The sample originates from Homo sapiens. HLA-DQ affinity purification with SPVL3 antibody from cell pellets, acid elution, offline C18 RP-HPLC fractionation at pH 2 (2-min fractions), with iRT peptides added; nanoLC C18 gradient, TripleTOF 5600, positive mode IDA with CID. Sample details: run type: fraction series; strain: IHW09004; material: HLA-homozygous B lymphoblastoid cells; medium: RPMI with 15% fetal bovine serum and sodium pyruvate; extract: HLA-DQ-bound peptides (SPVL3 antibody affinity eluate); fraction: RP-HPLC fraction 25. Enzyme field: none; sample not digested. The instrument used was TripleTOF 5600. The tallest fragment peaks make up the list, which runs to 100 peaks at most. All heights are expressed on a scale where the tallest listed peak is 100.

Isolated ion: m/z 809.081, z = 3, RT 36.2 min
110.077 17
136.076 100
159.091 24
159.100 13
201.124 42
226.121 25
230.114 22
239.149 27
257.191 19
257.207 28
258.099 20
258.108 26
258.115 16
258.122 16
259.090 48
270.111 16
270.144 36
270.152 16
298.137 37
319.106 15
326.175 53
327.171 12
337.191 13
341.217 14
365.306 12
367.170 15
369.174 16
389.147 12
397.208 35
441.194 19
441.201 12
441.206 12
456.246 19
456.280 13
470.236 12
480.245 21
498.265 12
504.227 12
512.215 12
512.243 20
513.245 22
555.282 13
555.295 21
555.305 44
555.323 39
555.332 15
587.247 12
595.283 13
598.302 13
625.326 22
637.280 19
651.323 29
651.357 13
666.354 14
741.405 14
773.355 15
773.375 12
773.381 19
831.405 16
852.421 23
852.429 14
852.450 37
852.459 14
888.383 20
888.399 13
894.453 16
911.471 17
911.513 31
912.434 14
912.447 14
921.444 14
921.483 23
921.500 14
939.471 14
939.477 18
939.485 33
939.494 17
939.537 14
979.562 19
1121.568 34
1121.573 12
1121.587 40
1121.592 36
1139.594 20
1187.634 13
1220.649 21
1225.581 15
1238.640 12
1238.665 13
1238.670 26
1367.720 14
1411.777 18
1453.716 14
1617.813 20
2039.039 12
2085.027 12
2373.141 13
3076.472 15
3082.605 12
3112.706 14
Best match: TPKEVPAESVTVWIDPLDATQE (very likely)
Modifications: none | Elemental formula: C108H169N25O38 | Monoisotopic mass: 2424.2060 Da | Share of listed intensity explained: 18% | Bonds covered: 8 of 21 | Protein's organism: Homo sapiens | Observed mass: 2424.221 Da | Order taken from the database: T1-E4, P6-E8, V10-T11, W13-I14, P16-E22
Interpreted peaks:
- y2-NH3, 259.090
- b5, 555.305
- b11-H2O, 1121.587
- b8, 852.450
- y2-H2O, 258.108
- imm(W), 159.091
- b9-H2O, 921.483
- b12-H2O, 1220.649
- b11, 1139.594
- b4, 456.246
- b9, 939.477
- y8, 888.399
- b12, 1238.665
- y7, 773.375
- b9 2+, 470.236